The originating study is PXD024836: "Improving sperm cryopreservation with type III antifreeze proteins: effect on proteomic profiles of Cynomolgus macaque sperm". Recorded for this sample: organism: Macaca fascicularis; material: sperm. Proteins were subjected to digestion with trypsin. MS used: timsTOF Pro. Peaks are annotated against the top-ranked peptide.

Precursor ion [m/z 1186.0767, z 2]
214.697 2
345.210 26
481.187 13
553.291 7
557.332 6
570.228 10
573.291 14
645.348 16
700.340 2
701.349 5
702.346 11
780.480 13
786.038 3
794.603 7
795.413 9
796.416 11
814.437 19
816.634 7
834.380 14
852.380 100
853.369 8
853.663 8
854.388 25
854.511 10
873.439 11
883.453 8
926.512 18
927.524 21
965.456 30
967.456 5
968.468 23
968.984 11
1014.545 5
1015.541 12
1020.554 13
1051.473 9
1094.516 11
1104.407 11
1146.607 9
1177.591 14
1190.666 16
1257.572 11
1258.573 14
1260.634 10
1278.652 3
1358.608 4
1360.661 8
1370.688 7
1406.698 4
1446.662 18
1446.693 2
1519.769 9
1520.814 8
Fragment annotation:
mz,ion
345.210,y3+ +PTK
852.380,y7+
965.456,y8+ +L
1094.516,y9+ +E
1257.572,y10+ +Y
1358.608,y11+ +T
700.340,b6+
926.512,b8+ +LL
1406.698,b12+
1519.769,b13+ +L
834.380,y7-H2O+
795.413,b7-H2O+
796.416,b7-NH3+
1260.634,b11-NH3+
1177.591,precursor-NH3++
481.187,STYE internal
1258.573,y10+ isotope
Assignment: IIEEQSLLSTYELPSC[Carbamidomethyl]YPTK
Confidence: probable, 90%
Could also be: none in contention
Mods: carbamidomethylation on C16; Formula: C106H167N23O36S; Error: -11.6 ppm; Intensity explained: 45%; Cleavages seen: 8 of 19; Precursor neutral mass: 2370.139 Da